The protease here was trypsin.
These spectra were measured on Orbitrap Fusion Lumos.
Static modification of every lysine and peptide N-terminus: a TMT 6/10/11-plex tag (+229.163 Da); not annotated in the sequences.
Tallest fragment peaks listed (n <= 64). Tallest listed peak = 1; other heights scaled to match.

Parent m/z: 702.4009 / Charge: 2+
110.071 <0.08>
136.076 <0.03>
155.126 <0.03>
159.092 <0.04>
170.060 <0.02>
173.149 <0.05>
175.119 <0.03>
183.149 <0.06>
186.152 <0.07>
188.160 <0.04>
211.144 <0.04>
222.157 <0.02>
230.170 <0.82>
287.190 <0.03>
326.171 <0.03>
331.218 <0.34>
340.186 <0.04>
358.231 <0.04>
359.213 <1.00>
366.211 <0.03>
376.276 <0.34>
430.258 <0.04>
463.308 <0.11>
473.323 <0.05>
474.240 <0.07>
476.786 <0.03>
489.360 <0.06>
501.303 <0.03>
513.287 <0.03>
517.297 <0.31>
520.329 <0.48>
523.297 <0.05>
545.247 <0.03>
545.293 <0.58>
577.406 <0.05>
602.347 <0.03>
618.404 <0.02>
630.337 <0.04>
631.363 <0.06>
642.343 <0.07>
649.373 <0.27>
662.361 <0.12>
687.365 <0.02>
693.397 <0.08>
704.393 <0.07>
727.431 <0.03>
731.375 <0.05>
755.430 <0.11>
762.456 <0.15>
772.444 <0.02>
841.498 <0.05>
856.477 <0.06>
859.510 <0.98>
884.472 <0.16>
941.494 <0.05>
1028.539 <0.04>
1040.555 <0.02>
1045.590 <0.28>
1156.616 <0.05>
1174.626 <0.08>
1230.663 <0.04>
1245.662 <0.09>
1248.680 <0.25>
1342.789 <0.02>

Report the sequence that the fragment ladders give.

Converting the precursor at m/z 702.4009 (2+) to neutral mass gives 1402.787 Da.

Series: y; read from: C-terminus; start: water plus a proton (19.018):
y1 376.276: +357.258 = K(+229.16)
y2 463.308: +87.032 = S
y3 520.329: +57.021 = G
y4 649.373: +129.044 = E
y5 762.456: +113.083 = L/I
y6 859.510: +97.054 = P
y7 1045.590: +186.080 = W
From: last y ion; to: whole peptide (MH+); difference: 358.20 = E with the terminal +229.16

b ions: N-terminus first, starting mass one proton (1.007):
b1 359.213: +358.206 = E with the terminal +229.16
b2 545.293: +186.080 = W
b3 642.343: +97.050 = P
b4 755.430: +113.087 = L/I
b5 884.472: +129.042 = E
b6 941.494: +57.022 = G
Taking water and the last b ion from MH+ leaves 444.29 = a gap, perhaps K(+229.16) + S

Record: peptide EWPLEGSK, matched; mass 1402.786 Da, calculated. The ladders do not distinguish L from I.

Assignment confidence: 0.99
Assignments:
mz,ion
159.092,immonium W
183.149,internal-PL-CO
211.144,internal-PL
230.170,tag ion
331.218,a1
340.186,internal-PLE
359.213,b1
376.276,y1
430.258,y6++
463.308,y2
517.297,a2
520.329,y3
523.297,y7++
545.293,b2
631.363,y4-H2O
642.343,b3
649.373,y4
693.397,precursor-H2O++
727.431,a4
755.430,b4
762.456,y5
841.498,y6-H2O
856.477,a5
859.510,y6
884.472,b5
941.494,b6
1045.590,y7